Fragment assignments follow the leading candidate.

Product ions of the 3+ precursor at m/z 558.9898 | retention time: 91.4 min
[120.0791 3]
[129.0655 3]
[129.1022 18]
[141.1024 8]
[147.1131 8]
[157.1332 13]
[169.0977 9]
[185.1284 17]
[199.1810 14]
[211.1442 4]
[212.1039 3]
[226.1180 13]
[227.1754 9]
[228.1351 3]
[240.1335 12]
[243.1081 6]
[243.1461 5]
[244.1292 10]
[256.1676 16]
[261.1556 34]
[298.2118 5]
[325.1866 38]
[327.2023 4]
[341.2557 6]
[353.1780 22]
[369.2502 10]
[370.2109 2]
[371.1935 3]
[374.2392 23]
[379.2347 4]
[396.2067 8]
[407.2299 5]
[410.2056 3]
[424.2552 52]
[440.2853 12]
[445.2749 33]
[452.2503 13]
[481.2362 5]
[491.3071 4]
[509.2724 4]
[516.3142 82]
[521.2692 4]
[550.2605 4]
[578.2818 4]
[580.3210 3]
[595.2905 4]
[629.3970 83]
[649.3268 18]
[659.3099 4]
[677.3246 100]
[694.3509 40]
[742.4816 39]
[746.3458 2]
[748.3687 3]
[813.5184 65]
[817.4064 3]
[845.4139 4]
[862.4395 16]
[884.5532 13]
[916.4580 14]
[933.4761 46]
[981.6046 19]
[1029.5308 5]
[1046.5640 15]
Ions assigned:
m/z 129.0655: GA internal
m/z 129.1022: a2
m/z 141.1024: PA-CO internal
m/z 147.1131: y1
m/z 157.1332: AI-CO internal
m/z 169.0977: PA internal
m/z 185.1284: AI internal
m/z 199.1810: IL-CO internal
m/z 212.1039: NP internal
m/z 226.1180: a3
m/z 227.1754: IL internal
m/z 228.1351: LN internal
m/z 240.1335: PAA internal
m/z 243.1081: GAN internal
m/z 243.1461: y2-H2O
m/z 244.1292: y2-NH3
m/z 256.1676: VVG internal
m/z 261.1556: y2
m/z 298.2118: AIL internal
m/z 325.1866: a4
m/z 327.2023: VVGA internal
m/z 353.1780: b4
m/z 369.2502: AAIL internal
m/z 370.2109: AALN internal
m/z 374.2392: y3
m/z 424.2552: a5
m/z 445.2749: y4
m/z 452.2503: b5
m/z 491.3071: y10++
m/z 509.2724: b6
m/z 516.3142: y5
m/z 629.3970: y6
m/z 677.3246: b8-NH3
m/z 694.3509: b8
m/z 742.4816: y7
m/z 813.5184: y8
m/z 845.4139: b10-NH3
m/z 862.4395: b10
m/z 884.5532: y9
m/z 916.4580: b11-NH3
m/z 933.4761: b11
m/z 981.6046: y10
m/z 1029.5308: b12-NH3
m/z 1046.5640: b12
Candidate: VGD[Dehydrated]VVGANPAAILAALNK, likely
Precursor neutral mass: 1673.948 Da

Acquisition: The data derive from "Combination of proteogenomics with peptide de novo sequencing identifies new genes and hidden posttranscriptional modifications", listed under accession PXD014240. Taxonomy: Sordaria macrospora. Experimental condition: strain: R19027 (wild type); genotype: wild type; genome: PRJNA391581; material: mycelium; time: 7 days; medium: BMM liquid medium; method: trypsin digestion, pH 8. Digest: trypsin.